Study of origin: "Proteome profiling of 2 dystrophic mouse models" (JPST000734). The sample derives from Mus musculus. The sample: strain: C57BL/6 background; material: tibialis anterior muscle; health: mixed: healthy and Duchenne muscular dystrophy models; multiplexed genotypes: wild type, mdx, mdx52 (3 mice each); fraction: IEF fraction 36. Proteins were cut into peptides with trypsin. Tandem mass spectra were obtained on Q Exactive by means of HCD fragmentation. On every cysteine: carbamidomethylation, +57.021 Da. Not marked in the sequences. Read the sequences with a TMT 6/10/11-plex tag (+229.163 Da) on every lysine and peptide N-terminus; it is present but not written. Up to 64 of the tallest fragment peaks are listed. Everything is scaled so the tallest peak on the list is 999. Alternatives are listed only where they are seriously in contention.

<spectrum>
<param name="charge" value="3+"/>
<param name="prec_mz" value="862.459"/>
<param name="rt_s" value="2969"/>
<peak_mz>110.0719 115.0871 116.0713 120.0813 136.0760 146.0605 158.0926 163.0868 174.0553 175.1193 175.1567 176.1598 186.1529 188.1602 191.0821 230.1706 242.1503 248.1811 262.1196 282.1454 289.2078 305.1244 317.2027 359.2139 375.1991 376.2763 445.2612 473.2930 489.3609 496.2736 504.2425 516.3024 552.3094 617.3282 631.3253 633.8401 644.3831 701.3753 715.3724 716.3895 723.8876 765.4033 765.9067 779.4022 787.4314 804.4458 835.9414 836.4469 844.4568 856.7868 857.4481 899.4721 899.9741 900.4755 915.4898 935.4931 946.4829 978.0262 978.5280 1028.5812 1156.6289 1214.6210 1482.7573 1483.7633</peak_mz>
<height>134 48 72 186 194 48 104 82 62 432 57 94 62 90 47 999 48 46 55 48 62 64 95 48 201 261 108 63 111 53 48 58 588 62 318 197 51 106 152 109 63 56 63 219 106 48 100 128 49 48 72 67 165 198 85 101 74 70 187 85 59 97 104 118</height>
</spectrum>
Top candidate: SQADKDYYQLQAVLEAER [almost certain, 99%]
Modified residues: only the fixed ones
Calculated monoisotopic mass: 2584.3539 Da
Matched intensity: 68%
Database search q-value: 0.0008
Measured neutral mass: 2584.355 Da
Marked peaks:
intact tag 230.17
b6(2+) 552.31
y1 175.12
b4 631.33
b9(2+) 779.40
y3 375.20
b11(2+) iso1 900.48
b7(2+) 633.84
Y immonium 136.08
b11(2+) 899.97
b8(2+) 715.37
b10(2+) iso1 836.45
y12 iso1 1483.76
y6 716.39
b2 445.26
y7 787.43
y12 1482.76
y1-17 158.09
b12(2+) 935.49
b10(2+) 835.94
b1 317.20
y8 915.49
y9 1028.58
y14(2+) 978.03
int. DK 473.29
a1 289.21
y5 617.33
y10 1156.63
b3 516.30
int. QL 242.15
y4 504.24
precursor-17(3+) 856.79